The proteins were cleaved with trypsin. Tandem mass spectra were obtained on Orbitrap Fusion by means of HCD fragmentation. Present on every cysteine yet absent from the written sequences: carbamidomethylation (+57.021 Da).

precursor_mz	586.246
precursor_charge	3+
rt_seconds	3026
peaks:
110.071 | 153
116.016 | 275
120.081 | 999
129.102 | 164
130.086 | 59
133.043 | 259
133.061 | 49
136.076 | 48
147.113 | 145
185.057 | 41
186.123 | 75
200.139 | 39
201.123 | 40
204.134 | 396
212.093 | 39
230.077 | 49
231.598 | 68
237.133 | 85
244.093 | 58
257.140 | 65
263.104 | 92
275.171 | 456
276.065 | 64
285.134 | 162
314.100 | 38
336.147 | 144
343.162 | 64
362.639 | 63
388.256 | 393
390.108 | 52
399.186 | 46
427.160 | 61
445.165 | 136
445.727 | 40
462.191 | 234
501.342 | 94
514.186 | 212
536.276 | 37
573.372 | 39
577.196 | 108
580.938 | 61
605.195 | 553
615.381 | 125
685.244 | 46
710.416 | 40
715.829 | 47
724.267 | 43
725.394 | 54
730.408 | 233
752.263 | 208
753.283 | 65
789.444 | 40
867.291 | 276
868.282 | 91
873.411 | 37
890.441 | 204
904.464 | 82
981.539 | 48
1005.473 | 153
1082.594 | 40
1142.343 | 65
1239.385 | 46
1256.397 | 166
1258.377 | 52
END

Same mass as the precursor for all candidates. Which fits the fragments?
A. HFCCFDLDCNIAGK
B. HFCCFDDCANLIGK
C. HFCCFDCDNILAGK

Option C. Counting the matched b and y ions gives 13 for A, 12 for B and 18 for C.

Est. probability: 0.99
Peak annotations: 147.113 y1, 204.134 y2, 275.171 y3, 388.256 y4, 501.342 y5, 615.381 y6, 730.408 y7, 890.441 y8, 445.727 y8++, 1005.473 y9, 285.134 b2, 445.165 b3, 605.195 b4, 752.263 b5, 867.291 b6, 1142.343 b8, 1256.397 b9, 685.244 b10++, 129.102 y1-H2O, 130.086 y1-NH3, 186.123 y2-H2O, 873.411 y8-NH3, 427.160 b3-H2O, 257.140 a2, 724.267 a5, 230.077 DN internal, 263.104 FD internal, 276.065 DC internal, 343.162 DNI internal, 390.108 CDN internal, 110.071 imm(H), 120.081 imm(F), 133.043 imm(C(cam))